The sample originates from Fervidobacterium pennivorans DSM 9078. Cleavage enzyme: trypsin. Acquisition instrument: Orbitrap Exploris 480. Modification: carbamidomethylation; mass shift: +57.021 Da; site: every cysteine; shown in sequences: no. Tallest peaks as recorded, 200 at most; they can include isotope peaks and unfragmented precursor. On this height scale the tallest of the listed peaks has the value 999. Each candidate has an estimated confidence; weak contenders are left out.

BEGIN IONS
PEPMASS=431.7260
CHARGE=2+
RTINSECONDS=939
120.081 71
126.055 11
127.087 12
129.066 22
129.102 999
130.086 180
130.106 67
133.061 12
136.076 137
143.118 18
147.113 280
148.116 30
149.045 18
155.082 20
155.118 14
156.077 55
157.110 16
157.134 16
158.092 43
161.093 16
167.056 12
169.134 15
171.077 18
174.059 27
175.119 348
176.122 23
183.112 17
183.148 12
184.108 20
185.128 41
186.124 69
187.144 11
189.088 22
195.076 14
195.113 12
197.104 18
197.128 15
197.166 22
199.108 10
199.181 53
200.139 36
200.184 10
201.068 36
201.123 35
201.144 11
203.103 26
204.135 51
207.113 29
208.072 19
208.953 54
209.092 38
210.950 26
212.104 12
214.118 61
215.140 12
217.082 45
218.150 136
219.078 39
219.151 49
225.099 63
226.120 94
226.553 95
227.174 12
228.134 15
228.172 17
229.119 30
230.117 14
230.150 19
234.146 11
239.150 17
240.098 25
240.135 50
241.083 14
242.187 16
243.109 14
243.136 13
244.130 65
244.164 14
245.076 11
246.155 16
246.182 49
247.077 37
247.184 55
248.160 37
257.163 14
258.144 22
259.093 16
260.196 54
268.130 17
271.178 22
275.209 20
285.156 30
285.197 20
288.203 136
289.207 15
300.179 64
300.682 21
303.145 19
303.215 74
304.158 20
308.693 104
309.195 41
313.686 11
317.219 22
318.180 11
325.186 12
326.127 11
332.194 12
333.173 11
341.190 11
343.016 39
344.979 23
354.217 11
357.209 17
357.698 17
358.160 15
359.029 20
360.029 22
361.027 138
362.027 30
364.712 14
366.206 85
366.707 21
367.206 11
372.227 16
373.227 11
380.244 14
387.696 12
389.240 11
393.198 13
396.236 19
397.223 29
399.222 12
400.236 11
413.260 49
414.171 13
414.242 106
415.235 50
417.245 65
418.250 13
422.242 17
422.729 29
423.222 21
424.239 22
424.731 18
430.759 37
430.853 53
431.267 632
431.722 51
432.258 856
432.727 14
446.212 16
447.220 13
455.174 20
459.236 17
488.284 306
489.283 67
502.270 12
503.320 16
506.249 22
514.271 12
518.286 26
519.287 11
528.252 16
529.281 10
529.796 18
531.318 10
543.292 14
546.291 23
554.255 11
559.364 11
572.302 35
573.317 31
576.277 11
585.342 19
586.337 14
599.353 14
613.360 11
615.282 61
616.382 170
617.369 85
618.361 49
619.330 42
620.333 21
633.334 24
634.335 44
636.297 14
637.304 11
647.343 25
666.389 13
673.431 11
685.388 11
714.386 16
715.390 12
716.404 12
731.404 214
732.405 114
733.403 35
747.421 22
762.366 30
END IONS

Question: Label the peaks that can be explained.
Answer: 157.110 is y1-H2O, 158.092 is y1-NH3, 175.119 is y1, 176.122 is y1 isotope, 219.078 is a2, 247.077 is b2, 271.178 is y2-NH3, 288.203 is y2, 289.207 is y2 isotope, 300.179 is y5-NH3++, 300.682 is y5-NH3++ isotope, 308.693 is y5++, 309.195 is y5++ isotope, 357.698 is y6-NH3++, 366.206 is y6++, 366.707 is y6++ isotope, 367.206 is y6++ 2nd isotope, 417.245 is y3, 418.250 is y3 isotope, 446.212 is b4, 488.284 is y4, 489.283 is y4 isotope, 599.353 is y5-NH3, 616.382 is y5, 714.386 is y6-NH3, 715.390 is y6-NH3 isotope, 731.404 is y6, 732.405 is y6 isotope, 733.403 is y6 2nd isotope

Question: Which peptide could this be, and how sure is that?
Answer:
  MDKAELR (secure, 99%)
Apparently also in the isolation window: HGMEVYKDGQK (3+), giving 147.113 is y1, 326.127 is b3, 332.194 is y3, 447.220 is y4, 455.174 is b4